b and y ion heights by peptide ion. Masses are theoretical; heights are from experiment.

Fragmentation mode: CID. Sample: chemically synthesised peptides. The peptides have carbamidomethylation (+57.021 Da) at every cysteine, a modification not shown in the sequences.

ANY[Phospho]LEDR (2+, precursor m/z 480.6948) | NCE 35
175.12 23 y1
186.09 21 b2
290.15 59 y2
388.15 4 y5 2+
419.19 76 y3
429.12 79 b3
445.18 81 y6 2+
532.27 79 y4
542.20 18 b4
671.24 22 b5
775.30 100 y5
786.27 18 b6
889.35 4 y6

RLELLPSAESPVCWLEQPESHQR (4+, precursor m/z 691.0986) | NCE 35
313.21 1 b5 2+
361.73 3 b6 2+
399.24 1 b3
440.77 4 b8 2+
505.29 4 b9 2+
505.74 5 y8 2+
512.32 13 b4
548.80 15 b10 2+
555.93 15 y13 3+
562.28 1 y9 2+
584.94 15 y14 3+
597.33 1 b11 2+
625.40 100 b5
627.96 3 y15 3+
651.64 3 y16 3+
655.32 3 y10 2+
713.00 38 y18 3+
735.33 5 y11 2+
753.36 3 y6
784.87 4 y12 2+
809.49 4 b7
833.39 63 y13 2+
876.91 42 y14 2+
880.53 4 b8
881.42 3 y7
941.43 34 y15 2+
976.95 8 y16 2+
1009.57 3 b9
1010.47 1 y8
1020.47 9 y17 2+
1068.99 13 y18 2+
1096.60 1 b10

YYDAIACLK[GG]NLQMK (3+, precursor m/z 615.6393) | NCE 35
260.15 2 y4 2+
278.15 1 y2
327.13 6 b2
406.21 2 y3
438.24 2 y6 2+
442.16 4 b3
494.78 2 y7 2+
513.20 3 b4
519.30 2 y4
574.80 4 y8 2+
606.79 9 b9 2+
633.34 4 y5
666.86 6 y10 2+
697.32 1 b6
702.38 10 y11 2+
759.89 100 y12 2+
841.42 13 y13 2+
857.35 1 b7
875.48 3 y6
988.56 2 y7

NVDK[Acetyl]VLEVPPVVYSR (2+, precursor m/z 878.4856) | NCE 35
425.21 5 y3
499.25 4 b4
524.28 6 y4
598.32 10 b5
711.40 8 b6
720.40 2 y6
817.46 100 y7
840.45 15 b7
916.53 20 y8
939.51 64 b8
1036.57 1 b9
1045.57 12 y9
1158.65 14 y10
1232.69 3 b11
1257.72 3 y11
1331.76 3 b12
1494.82 1 b13

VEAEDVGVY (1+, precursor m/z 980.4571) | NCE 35
429.20 1 b4
544.22 7 b5
552.27 1 y5
643.29 18 b6
700.31 22 b7
752.35 2 y7
799.38 100 b8

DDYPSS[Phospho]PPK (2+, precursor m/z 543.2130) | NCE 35
231.06 7 b2
244.17 1 y2
341.22 8 y3
346.65 5 y6 2+
394.12 29 b3
428.19 43 y7 2+
485.70 27 y8 2+
491.18 5 b4
508.22 4 y4
595.25 7 y5
692.30 100 y6
855.36 15 y7
939.31 1 b8

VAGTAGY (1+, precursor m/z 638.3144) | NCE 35
182.08 2 y1
228.13 3 b3
239.10 9 y2
310.14 12 y3
329.18 35 b4
400.22 100 b5
411.19 24 y4
457.24 50 b6
468.21 48 y5
539.25 20 y6

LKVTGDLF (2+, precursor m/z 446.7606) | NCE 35
166.09 48 y1
242.19 20 b2
279.17 16 y2
341.25 10 b3
364.22 8 b7 2+
394.20 2 y3
442.30 8 b4
499.32 4 b5
552.27 11 y5
614.35 18 b6
651.33 29 y6
727.43 100 b7
779.43 5 y7